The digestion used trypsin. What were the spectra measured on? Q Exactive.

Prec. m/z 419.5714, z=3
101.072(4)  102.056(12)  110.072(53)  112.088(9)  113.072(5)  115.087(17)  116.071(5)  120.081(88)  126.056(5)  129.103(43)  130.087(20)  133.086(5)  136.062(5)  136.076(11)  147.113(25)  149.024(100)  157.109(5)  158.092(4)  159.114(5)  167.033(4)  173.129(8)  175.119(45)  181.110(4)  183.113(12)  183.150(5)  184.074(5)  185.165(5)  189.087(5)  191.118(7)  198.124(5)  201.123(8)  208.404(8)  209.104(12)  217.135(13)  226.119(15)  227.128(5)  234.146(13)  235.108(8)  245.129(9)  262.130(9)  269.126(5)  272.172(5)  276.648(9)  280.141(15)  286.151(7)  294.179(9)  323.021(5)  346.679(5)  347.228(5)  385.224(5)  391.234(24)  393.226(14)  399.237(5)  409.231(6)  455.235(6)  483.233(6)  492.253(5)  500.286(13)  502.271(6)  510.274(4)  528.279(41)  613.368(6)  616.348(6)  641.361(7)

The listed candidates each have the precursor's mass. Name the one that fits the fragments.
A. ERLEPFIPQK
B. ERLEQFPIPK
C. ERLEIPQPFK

Answer: C (ERLEIPQPFK). Matching b and y ions: 4 for A, 4 for B and 8 for C.

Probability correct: 99%
Marked peaks:
m/z 147.113: y1
m/z 294.179: y2
m/z 391.234: y3
m/z 616.348: y5
m/z 286.151: b2
m/z 399.237: b3
m/z 528.279: b4
m/z 641.361: b5
m/z 129.103: y1-H2O
m/z 130.087: y1-NH3
m/z 502.271: y4-NH3
m/z 269.126: b2-NH3
m/z 191.118: b3-H2O++
m/z 510.274: b4-H2O
m/z 102.056: a1
m/z 500.286: a4
m/z 613.368: a5
m/z 101.072: Q immonium
m/z 112.088: R-NH3 immonium
m/z 120.081: F immonium